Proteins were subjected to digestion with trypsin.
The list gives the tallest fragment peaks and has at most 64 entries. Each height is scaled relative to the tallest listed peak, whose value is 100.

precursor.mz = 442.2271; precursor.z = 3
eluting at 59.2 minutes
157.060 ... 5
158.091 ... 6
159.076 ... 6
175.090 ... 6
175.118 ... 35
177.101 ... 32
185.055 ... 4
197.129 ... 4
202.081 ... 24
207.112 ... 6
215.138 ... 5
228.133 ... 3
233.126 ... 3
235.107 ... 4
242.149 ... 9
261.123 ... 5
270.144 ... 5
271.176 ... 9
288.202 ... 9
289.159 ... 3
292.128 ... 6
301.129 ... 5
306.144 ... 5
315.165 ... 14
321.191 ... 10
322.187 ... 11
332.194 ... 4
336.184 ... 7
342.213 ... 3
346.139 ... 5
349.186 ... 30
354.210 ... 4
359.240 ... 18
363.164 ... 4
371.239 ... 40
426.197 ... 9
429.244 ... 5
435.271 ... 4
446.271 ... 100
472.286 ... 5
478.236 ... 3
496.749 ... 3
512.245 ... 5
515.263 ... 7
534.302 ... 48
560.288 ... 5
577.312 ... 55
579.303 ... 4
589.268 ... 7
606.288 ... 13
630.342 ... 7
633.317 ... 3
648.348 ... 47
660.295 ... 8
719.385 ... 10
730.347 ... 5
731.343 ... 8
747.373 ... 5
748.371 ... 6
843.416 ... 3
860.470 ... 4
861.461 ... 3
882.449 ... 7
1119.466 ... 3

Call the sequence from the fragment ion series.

For precursor m/z 442.2271 and charge 3+: neutral mass 1323.659 Da.

y fragments, read from the C-terminus, starting with one water and one proton (19.018):
y1 175.118: +156.100 = R
y2 288.202: +113.084 = L/I
y3 359.240: +71.038 = A
y4 446.271: +87.031 = S
y5 577.312: +131.041 = M
y6 648.348: +71.036 = A
y7 719.385: +71.037 = A
y8 882.449: +163.064 = Y
Beyond the last y ion, up to the whole peptide (MH+): 442.22 = a stretch of undetermined residues

The b ions, taken from the N-terminus, build up from a proton (1.007):
b2 202.081: +201.074 = possibly N + S
b3 315.165: +113.084 = L/I
b5 606.288: +291.123 = possibly Q + Y

Joining the ladders at b 315.165 and y 882.449: 128.06 = Q

From these steps alone: [201.074]LQYAAMSALR. Any L could be I.

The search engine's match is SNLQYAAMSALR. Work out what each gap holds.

Gap 201.074 -> SN (201.075)
Total: 1323.661 Da calculated, 1323.659 Da from the precursor.

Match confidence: 99%
Marked peaks: y1 at 175.118, y2 at 288.202, y3 at 359.240, y4 at 446.271, y5 at 577.312, y5 2+ at 289.159, y6 at 648.348, y7 at 719.385, y8 at 882.449, b2 at 202.081, b3 at 315.165, b5 at 606.288, y1-NH3 at 158.091, y2-NH3 at 271.176, y3-NH3 at 342.213, y4-NH3 at 429.244, y5-NH3 at 560.288, y6-H2O at 630.342, y9-H2O 2+ at 496.749, b2-NH3 at 185.055, b4-NH3 at 426.197, b6-NH3 at 660.295, b7-H2O at 730.347, b7-NH3 at 731.343, SA internal at 159.076, YA-CO internal at 207.112, NL internal at 228.133, YA internal at 235.107, LQ internal at 242.149, QY internal at 292.128, YAA internal at 306.144, QYA internal at 363.164